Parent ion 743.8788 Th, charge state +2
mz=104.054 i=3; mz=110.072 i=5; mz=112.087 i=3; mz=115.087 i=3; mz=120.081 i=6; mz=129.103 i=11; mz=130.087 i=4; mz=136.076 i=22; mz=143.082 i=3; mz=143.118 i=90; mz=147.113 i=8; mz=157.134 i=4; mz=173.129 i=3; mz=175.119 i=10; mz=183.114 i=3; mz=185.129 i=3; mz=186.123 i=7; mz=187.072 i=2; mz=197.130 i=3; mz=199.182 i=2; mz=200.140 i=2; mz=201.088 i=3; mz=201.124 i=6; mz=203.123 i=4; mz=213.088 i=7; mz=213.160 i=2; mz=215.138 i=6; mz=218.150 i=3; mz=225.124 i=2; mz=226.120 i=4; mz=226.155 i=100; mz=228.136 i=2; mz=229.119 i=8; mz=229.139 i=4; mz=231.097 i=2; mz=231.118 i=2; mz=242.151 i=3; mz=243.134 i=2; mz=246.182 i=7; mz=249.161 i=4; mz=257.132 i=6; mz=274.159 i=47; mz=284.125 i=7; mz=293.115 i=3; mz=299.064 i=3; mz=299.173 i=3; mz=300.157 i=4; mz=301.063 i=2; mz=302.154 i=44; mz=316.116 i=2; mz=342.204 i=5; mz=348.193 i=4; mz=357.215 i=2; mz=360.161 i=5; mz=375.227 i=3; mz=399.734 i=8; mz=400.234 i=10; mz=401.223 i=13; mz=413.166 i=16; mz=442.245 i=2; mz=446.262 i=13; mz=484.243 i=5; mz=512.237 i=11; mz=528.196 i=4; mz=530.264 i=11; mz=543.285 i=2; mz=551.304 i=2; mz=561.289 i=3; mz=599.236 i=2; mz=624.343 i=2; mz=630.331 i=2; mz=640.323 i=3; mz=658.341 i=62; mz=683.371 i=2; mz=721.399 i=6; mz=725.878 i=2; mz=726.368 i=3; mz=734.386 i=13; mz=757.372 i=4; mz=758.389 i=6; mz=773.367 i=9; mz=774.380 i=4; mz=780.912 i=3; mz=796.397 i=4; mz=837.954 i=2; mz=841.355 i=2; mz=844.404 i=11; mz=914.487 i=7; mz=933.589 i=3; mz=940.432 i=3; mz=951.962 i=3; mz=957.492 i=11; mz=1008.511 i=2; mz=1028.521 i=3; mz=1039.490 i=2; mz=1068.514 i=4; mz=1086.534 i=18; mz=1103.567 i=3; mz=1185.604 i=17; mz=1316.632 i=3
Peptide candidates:
1) (+57.02)-LMVELADPDAEVK 0.90
Monoisotopic mass: 1485.7385 Da | Cleavages seen: 12 of 12 | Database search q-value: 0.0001 | Residues the ladder does not order: none
Peak identities: y1 147.113, y2 246.182, y3 375.227, y4 446.262, y5 561.289, y6 658.341, y7 773.367, y8 844.404, y9 957.492, y10 1086.534, y11 1185.604, y12 1316.632, b2 302.154, b3 401.223, b4 530.264, y1-H2O 129.103, y1-NH3 130.087, y3-H2O 357.215, y10-H2O 1068.514, a1 143.118, a2 274.159, internal LA-CO 157.134, internal LA 185.129, internal AD 187.072, internal AE 201.088, internal VE-CO 201.124, internal MV-CO 203.123, internal DP 213.088, internal EL-CO 215.138, internal EL-H2O 225.124, internal VE 229.119, internal MV 231.118, internal EL 243.134, internal ADP 284.125, internal LAD 300.157, internal DAE 316.116, internal VEL 342.204, internal MVE 360.161, internal PDAE 413.166, internal PDAEV 512.237, immonium M 104.054

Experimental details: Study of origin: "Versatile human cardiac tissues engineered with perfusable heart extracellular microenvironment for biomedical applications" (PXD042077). The specimen is from Sus scrofa domesticus. Sample conditions: material: decellularized heart extracellular matrix hydrogel. The digestion used trypsin. These are HCD spectra acquired on Q Exactive HF.